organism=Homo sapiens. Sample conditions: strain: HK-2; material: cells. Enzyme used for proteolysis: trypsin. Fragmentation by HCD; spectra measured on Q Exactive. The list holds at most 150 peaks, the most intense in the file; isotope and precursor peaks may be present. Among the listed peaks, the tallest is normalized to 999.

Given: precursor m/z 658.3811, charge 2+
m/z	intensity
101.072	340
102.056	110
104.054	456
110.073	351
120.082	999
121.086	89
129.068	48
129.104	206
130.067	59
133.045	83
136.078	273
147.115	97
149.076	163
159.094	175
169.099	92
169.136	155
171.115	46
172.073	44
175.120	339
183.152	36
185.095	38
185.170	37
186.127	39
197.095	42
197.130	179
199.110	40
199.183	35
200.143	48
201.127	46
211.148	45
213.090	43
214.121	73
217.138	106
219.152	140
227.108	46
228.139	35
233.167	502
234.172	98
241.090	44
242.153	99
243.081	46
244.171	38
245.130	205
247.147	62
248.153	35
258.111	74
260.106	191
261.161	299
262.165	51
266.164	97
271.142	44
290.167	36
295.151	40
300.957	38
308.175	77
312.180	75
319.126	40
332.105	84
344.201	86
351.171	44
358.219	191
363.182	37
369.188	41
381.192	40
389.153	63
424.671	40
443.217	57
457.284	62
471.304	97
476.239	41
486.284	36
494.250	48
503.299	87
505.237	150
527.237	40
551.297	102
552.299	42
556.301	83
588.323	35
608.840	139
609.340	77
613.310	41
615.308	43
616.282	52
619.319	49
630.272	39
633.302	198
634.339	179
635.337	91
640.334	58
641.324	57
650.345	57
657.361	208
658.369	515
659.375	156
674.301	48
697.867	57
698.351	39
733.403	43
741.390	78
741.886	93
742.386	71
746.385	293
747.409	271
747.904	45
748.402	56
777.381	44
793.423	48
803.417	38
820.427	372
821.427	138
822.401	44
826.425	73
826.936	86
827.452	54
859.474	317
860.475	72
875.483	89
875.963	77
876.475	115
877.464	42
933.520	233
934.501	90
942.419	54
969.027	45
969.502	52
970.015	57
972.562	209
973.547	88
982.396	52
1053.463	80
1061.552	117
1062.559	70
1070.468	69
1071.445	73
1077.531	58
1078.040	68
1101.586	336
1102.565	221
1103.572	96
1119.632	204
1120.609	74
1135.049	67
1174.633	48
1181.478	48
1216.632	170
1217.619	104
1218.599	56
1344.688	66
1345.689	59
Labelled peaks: 175.120 y1, 505.237 y5, 633.302 y6, 746.385 y7, 859.474 y8, 972.562 y9, 1119.632 y10, 608.840 y11 2+, 197.130 b2, 344.201 b3, 457.284 b4, 616.282 y6-NH3, 169.136 a2, 358.219 int(PFL), 471.304 int(PFLL), 101.072 Imm-Q, 120.082 Imm-F, 121.086 Imm-F isotope, 609.340 y11 2+ isotope, 860.475 y8 isotope
What it could be: {"VPFLLLQGSADR": 0.99}
Mods: none
Elemental formula: C60H98N16O17
Monoisotopic mass: 1314.7296 Da
Bond coverage: 8 of 11
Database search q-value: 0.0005
Taxon: Homo sapiens
Measured neutral mass: 1314.748 Da
Cleavage: one end was not made by the enzyme